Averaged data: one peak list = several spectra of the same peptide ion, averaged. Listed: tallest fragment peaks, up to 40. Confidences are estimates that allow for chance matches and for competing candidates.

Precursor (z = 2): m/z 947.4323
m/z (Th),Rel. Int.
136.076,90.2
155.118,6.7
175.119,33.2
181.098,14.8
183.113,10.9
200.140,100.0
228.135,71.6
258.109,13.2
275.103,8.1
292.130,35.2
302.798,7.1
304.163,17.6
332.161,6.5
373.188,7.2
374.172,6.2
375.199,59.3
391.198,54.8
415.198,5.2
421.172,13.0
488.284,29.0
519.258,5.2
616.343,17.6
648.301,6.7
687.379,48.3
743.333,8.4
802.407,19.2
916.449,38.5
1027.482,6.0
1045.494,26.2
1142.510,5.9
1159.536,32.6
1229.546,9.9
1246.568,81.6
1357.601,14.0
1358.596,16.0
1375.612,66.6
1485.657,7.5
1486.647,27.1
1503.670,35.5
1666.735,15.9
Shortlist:
1) NLYQESNENDAQIAER [0.99]
Formula: C77H120N24O32 | Theoretical neutral mass: 1892.8500 Da | Bond coverage: 14 of 15 | Residues whose order the peaks leave open: N1-L2
Peak assignments: 200.14 (a2), 136.08 (imm(Y)), 1246.57 (y11), 228.14 (b2), 1375.61 (y12), 375.20 (y3), 391.20 (b3), 687.38 (y6), 916.45 (y8), 1503.67 (y13), 292.13 (YQ internal), 175.12 (y1), 1159.54 (y10), 488.28 (y4), 1486.65 (y13-17), 1045.49 (y9), 802.41 (y7), 304.16 (y2), 616.34 (y5), 1358.60 (y12-17), 1666.74 (y14), 1357.60 (y12-18), 258.11 (QE internal), 421.17 (YQE internal), 1229.55 (y11-17), 743.33 (y13-18^2), 1485.66 (y13-18), 373.19 (b3-18), 648.30 (b5), 374.17 (b3-17), 1027.48 (y9-18), 1142.51 (y10-17), 519.26 (b4)

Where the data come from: The analysed material came from Escherichia coli. Fragmentation technique: HCD.